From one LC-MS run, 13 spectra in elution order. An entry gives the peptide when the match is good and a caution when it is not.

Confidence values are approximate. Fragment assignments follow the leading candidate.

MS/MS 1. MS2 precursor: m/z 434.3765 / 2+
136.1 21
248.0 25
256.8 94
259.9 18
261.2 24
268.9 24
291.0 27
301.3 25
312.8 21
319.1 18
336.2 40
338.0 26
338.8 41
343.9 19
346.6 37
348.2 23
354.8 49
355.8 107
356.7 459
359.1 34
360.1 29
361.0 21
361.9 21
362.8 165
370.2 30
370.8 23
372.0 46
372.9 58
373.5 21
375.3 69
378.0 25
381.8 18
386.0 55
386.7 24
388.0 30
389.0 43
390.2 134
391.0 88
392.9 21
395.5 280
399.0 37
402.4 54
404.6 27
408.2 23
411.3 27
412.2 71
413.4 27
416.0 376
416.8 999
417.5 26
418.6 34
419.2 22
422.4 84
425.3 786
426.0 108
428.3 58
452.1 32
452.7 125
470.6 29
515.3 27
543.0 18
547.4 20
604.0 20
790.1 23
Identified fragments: none
Proposed sequence: no confident match
Measured neutral mass: 866.738 Da

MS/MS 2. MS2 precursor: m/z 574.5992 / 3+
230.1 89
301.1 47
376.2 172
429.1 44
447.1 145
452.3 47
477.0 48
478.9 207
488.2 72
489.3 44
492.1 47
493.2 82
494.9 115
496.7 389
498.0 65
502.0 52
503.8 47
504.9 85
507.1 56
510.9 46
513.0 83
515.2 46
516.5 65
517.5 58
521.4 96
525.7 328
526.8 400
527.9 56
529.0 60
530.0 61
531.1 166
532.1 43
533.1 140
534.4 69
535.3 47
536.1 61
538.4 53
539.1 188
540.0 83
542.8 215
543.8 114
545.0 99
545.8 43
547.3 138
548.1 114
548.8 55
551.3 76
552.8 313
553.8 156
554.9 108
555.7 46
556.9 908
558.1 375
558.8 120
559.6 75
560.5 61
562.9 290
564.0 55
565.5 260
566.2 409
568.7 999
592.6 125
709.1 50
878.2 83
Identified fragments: none
Proposed sequence: not identified
Measured neutral mass: 1720.776 Da

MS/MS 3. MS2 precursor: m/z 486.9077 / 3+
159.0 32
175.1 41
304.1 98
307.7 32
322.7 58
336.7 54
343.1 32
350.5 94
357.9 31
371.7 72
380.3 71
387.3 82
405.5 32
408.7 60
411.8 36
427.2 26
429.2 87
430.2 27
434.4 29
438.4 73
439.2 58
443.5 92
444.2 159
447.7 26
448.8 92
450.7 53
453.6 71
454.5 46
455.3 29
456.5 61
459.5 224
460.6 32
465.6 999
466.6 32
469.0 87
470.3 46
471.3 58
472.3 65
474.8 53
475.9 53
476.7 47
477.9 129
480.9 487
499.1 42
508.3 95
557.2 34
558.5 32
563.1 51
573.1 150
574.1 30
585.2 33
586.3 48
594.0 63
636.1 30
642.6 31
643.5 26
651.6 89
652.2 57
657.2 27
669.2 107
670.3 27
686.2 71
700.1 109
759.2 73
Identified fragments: 175.1 [y(1)], 343.1 [y(3)], 444.2 [y(4)], 573.1 [y(5)], 759.2 [y(6)], 448.8 [y(7)²⁺], 563.1 [b(3)], 700.1 [b(4)], 350.5 [b(4)²⁺], 443.5 [b(5)²⁺], 508.3 [b(6)²⁺], 480.9 [precursor-H2O³⁺], 159.0 [W immonium], 574.1 [y(5) iso1]
Proposed sequence: [+229.1629]-M[+15.9949]ADHWETAPR
Posterior probability: 99%
Other candidates: -
Chemical formula: C60[13C]4H96N17[15N]O19S; Precursor mass error: +6.0 ppm; Protein: YLP motif-containing protein 1 (YLPM1, P49750); Measured neutral mass: 1457.701 Da

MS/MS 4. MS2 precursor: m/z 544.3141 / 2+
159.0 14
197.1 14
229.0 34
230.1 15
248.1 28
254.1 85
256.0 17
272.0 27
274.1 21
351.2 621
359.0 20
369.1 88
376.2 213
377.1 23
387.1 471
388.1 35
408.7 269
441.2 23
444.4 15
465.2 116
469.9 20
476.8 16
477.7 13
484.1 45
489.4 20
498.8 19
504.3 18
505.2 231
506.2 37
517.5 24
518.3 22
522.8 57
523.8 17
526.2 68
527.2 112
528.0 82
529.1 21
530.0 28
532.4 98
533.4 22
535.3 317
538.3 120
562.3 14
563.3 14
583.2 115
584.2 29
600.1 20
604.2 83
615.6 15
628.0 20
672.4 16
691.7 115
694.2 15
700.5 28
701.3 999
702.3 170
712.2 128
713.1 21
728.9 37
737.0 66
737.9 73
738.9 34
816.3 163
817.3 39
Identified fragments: none
Proposed sequence: no reliable match
Measured neutral mass: 1086.614 Da

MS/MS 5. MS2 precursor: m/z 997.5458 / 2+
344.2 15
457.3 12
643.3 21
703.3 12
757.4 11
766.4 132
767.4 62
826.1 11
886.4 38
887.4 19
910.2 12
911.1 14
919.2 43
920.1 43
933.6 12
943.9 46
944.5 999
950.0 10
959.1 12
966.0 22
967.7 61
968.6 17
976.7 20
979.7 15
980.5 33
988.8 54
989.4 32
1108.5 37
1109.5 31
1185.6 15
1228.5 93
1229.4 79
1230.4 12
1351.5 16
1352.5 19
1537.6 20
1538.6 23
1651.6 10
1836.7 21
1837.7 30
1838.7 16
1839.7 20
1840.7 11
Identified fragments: 766.4 [y(4)], 1108.5 [y(8)], 344.2 [b(1)], 457.3 [b(2)], 643.3 [b(4)], 757.4 [b(5)], 886.4 [b(6)], 1228.5 [b(10)], 976.7 [y(6)-H2O], 767.4 [y(4) iso1], 887.4 [b(6) iso1], 1109.5 [y(8) iso1], 1229.4 [b(10) iso1]
Proposed sequence: [+229.1629]-NIGENEGGIDK[+229.1629]FSR
Posterior probability: 99%
Other candidates: -
Chemical formula: C80[13C]8H142N22[15N]2O28; Precursor mass error: +6.8 ppm; Protein: 1,4-alpha-glucan-branching enzyme (GBE1, Q04446); Measured neutral mass: 1993.077 Da

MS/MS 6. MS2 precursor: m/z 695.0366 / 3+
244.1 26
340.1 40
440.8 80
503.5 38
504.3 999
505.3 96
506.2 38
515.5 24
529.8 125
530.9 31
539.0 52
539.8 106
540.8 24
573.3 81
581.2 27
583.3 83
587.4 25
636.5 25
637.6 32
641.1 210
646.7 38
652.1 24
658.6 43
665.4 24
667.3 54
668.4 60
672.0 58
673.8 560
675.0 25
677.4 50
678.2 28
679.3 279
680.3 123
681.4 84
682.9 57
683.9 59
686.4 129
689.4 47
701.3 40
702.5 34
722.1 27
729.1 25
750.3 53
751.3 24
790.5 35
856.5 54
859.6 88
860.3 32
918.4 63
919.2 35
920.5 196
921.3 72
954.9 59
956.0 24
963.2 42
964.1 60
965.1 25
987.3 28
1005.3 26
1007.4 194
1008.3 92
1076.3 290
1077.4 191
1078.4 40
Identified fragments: none
Proposed sequence: no peptide assigned
Measured neutral mass: 2082.088 Da

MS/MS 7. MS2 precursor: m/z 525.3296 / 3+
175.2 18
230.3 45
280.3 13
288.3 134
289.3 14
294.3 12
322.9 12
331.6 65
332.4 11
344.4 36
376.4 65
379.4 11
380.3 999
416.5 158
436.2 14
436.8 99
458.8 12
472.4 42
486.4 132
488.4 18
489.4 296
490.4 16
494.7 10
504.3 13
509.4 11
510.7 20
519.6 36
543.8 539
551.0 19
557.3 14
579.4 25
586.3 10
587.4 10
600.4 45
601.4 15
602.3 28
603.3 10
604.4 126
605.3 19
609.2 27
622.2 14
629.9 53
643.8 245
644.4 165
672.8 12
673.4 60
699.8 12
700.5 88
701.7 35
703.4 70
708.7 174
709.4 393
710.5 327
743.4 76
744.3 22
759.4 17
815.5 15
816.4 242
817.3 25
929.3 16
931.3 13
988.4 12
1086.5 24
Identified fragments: none
Proposed sequence: none found
Measured neutral mass: 1572.967 Da

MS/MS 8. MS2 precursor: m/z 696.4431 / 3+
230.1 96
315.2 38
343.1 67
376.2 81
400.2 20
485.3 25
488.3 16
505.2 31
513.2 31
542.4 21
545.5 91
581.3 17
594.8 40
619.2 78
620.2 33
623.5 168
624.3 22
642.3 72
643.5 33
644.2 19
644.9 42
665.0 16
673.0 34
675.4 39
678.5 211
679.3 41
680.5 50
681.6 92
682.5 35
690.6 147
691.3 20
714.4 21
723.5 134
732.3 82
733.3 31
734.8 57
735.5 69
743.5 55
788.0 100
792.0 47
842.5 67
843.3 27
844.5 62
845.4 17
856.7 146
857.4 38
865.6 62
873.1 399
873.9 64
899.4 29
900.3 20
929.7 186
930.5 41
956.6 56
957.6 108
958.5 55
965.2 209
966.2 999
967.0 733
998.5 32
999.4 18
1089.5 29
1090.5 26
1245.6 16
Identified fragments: 376.2 [y(1)], 505.2 [y(2)], 619.2 [y(3)], 732.3 [y(4)], 1089.5 [y(5)], 545.5 [y(5)²⁺], 594.8 [y(6)²⁺], 1245.6 [y(7)], 623.5 [y(7)²⁺], 673.0 [y(8)²⁺], 723.5 [y(9)²⁺], 788.0 [y(10)²⁺], 844.5 [y(11)²⁺], 873.1 [y(12)²⁺], 343.1 [b(1)], 400.2 [b(2)], 513.2 [b(3)], 642.3 [b(4)], 743.5 [b(5)], 842.5 [b(6)], 899.4 [b(7)], 998.5 [b(8)], 678.5 [b(9)²⁺], 792.0 [b(11)²⁺], 856.7 [b(12)²⁺], 315.2 [a(1)], 485.3 [a(3)], 690.6 [precursor-H2O³⁺], 620.2 [y(3) iso1], 643.5 [b(4) iso1], 733.3 [y(4) iso1], 843.3 [b(6) iso1], 900.3 [b(7) iso1], 999.4 [b(8) iso1]
Proposed sequence: [+229.1629]-IGLETVGVK[+229.1629]INEK[+229.1629]
Posterior probability: 99%
Other candidates: -
Chemical formula: C86[13C]12H170N19[15N]3O26; Precursor mass error: +5.0 ppm; Protein: Thioredoxin reductase 1, cytoplasmic (TXNRD1, Q16881); Measured neutral mass: 2086.307 Da

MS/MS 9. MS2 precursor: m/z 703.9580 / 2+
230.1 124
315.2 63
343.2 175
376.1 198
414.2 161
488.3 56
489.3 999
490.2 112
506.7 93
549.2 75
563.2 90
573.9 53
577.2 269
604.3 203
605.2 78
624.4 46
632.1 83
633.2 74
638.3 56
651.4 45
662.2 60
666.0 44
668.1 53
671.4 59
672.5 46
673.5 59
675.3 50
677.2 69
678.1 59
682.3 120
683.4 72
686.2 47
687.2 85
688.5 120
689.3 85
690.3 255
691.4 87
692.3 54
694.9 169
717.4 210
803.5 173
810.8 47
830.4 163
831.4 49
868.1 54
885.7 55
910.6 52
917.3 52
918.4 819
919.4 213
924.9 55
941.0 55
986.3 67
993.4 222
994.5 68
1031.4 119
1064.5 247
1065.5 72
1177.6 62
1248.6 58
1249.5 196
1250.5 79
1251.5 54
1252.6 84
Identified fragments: 376.1 [y(1)], 489.3 [y(2)], 604.3 [y(3)], 717.4 [y(4)], 830.4 [y(5)], 993.4 [y(6)], 1064.5 [y(7)], 343.2 [b(1)], 414.2 [b(2)], 577.2 [b(3)], 690.3 [b(4)], 803.5 [b(5)], 918.4 [b(6)], 1031.4 [b(7)], 315.2 [a(1)], 549.2 [a(3)], 694.9 [precursor-H2O²⁺], 490.2 [y(2) iso1], 605.2 [y(3) iso1], 691.4 [b(4) iso1], 831.4 [y(5) iso1], 919.4 [b(6) iso1], 994.5 [y(6) iso1], 1065.5 [y(7) iso1]
Proposed sequence: [+229.1629]-LAYLIDIK[+229.1629]
Posterior probability: 99%
Other candidates: -
Chemical formula: C62[13C]8H117N11[15N]2O16; Precursor mass error: +4.6 ppm; Protein: Intraflagellar transport protein 172 homolog (IFT172, Q9UG01); Measured neutral mass: 1405.901 Da

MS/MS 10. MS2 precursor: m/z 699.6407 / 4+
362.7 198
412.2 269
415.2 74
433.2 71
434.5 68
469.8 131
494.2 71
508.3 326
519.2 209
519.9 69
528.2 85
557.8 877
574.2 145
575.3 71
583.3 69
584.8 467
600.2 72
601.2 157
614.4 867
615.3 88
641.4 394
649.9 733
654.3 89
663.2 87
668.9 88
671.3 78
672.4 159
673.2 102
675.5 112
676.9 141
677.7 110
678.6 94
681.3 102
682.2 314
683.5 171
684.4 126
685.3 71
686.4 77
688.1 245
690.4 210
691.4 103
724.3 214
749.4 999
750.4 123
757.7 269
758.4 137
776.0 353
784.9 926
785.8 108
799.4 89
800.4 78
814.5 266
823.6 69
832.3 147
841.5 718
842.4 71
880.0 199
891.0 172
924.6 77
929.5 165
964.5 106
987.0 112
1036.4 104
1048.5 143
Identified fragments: 433.2 [y(2)], 724.3 [y(5)], 823.6 [y(6)], 469.8 [y(7)²⁺], 584.8 [y(9)²⁺], 641.4 [y(10)²⁺], 749.4 [y(12)²⁺], 784.9 [y(13)²⁺], 841.5 [y(14)²⁺], 891.0 [y(15)²⁺], 964.5 [y(16)²⁺], 1048.5 [y(18)²⁺], 601.2 [b(3)], 508.3 [b(7)²⁺], 557.8 [b(8)²⁺], 614.4 [b(9)²⁺], 649.9 [b(10)²⁺], 758.4 [b(12)²⁺], 814.5 [b(13)²⁺], 880.0 [b(14)²⁺], 929.5 [b(15)²⁺], 987.0 [b(16)²⁺], 1036.4 [b(17)²⁺], 415.2 [y(2)-H2O], 583.3 [b(3)-H2O]
Proposed sequence: [+229.1629]-FHSVPAFVLATDLMVDVPGHGK[+229.1629]
Posterior probability: 99%
Other candidates: -
Chemical formula: C124[13C]8H205N29[15N]2O33S; Precursor mass error: +3.3 ppm; Protein: Trans-3-hydroxy-L-proline dehydratase (L3HYPDH, Q96EM0); Measured neutral mass: 2794.534 Da

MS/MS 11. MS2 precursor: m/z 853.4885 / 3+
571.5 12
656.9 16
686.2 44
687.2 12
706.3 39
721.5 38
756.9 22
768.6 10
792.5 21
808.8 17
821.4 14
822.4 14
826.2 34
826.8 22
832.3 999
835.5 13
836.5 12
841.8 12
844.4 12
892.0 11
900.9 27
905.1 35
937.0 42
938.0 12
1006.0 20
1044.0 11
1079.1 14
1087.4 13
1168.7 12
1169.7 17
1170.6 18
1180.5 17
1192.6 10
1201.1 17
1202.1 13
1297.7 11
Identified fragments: 937.0 [y(15)²⁺], 686.2 [b(5)], 721.5 [b(10)²⁺], 756.9 [b(11)²⁺], 792.5 [b(12)²⁺], 687.2 [b(5) iso1]
Proposed sequence: [+229.1629]-GVNADK[+229.1629]VGIEAAEM[+15.9949]LLANLR
Posterior probability: 90%
Other candidates: -
Chemical formula: C105[13C]8H194N28[15N]2O34S; Precursor mass error: +5.2 ppm; Protein: RNA 3'-terminal phosphate cyclase (RTCA, O00442); Measured neutral mass: 2557.444 Da

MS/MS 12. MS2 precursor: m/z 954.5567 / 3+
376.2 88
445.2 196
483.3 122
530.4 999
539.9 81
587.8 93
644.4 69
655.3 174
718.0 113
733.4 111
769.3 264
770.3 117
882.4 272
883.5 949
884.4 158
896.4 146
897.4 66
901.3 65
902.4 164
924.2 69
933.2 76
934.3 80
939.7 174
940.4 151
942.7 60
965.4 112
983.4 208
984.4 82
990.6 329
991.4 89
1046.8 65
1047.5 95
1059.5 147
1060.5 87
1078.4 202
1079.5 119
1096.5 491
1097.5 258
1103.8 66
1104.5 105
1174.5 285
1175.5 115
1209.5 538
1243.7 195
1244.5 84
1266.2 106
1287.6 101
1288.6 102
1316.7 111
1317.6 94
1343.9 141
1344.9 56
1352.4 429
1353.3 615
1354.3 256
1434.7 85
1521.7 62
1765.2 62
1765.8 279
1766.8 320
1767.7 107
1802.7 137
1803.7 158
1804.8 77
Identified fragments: 376.2 [y(1)], 733.4 [y(2)], 896.4 [y(3)], 1059.5 [y(4)], 530.4 [y(4)²⁺], 1174.5 [y(5)], 587.8 [y(5)²⁺], 1287.6 [y(6)], 644.4 [y(6)²⁺], 1434.7 [y(7)], 718.0 [y(7)²⁺], 1521.7 [y(8)], 1765.8 [y(10)], 883.5 [y(10)²⁺], 940.4 [y(11)²⁺], 990.6 [y(12)²⁺], 1047.5 [y(13)²⁺], 1104.5 [y(14)²⁺], 1209.5 [y(16)²⁺], 1266.2 [y(17)²⁺], 445.2 [b(2)], 655.3 [b(4)], 769.3 [b(5)], 882.4 [b(6)], 1096.5 [b(8)], 902.4 [b(14)²⁺], 1243.7 [b(17)²⁺], 965.4 [b(7)-H2O], 1078.4 [b(8)-H2O], 983.4 [b(7) or b(15)²⁺], 770.3 [b(5) iso1], 897.4 [y(3) iso1], 1060.5 [y(4) iso1], 1097.5 [b(8) iso1], 1175.5 [y(5) iso1], 1288.6 [y(6) iso1], 1766.8 [y(10) iso1]
Proposed sequence: [+229.1629]-TNPLNITLPFSFIDYYK[+229.1629]K[+229.1629]
Posterior probability: 99%
Other candidates: -
Chemical formula: C129[13C]12H216N25[15N]3O34; Precursor mass error: +4.7 ppm; Protein: Heat shock 70 kDa protein 12A (HSPA12A, O43301); Measured neutral mass: 2860.648 Da

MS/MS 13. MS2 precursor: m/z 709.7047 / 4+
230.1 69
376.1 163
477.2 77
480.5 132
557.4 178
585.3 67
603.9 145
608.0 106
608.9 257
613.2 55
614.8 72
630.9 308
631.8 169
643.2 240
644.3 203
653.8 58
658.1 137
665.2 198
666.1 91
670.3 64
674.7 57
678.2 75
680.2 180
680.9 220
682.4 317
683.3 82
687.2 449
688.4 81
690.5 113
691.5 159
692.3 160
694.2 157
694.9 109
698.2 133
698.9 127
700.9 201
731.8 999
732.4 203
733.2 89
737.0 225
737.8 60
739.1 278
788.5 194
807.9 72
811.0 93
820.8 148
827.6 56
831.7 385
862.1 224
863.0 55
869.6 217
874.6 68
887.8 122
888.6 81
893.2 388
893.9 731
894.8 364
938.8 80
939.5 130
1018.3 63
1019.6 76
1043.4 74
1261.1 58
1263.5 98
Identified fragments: 376.1 [y(1)], 480.5 [y(4)²⁺], 608.9 [y(7)²⁺], 682.4 [y(8)²⁺], 739.1 [y(9)²⁺], 788.5 [y(10)²⁺], 862.1 [y(11)²⁺], 731.8 [y(13)³⁺], 807.9 [y(15)³⁺], 831.7 [y(16)³⁺], 643.2 [b(4)], 557.4 [b(6)²⁺], 630.9 [b(7)²⁺], 680.9 [b(8)²⁺], 737.0 [b(9)²⁺], 874.6 [b(12)²⁺], 939.5 [b(13)²⁺]
Proposed sequence: [+229.1629]-NAIDK[+229.1629]LFVLFGAEILK[+229.1629]K[+229.1629]
Posterior probability: 99%
Other candidates: -
Chemical formula: C124[13C]16H231N25[15N]4O31; Precursor mass error: +3.1 ppm; Protein: Transaldolase (TALDO1, P37837); Measured neutral mass: 2834.790 Da

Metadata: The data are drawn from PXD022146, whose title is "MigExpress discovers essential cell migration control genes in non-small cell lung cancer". Sample source (organism): Homo sapiens. The sample: material: cultured cells (cell lysate); medium: RPMI with 10% FBS. Enzymatic digestion was performed using trypsin. Fragment spectra were generated by CID and measured on Orbitrap Fusion Lumos. Fragments were measured at unit resolution, so match them within 0.5 m/z.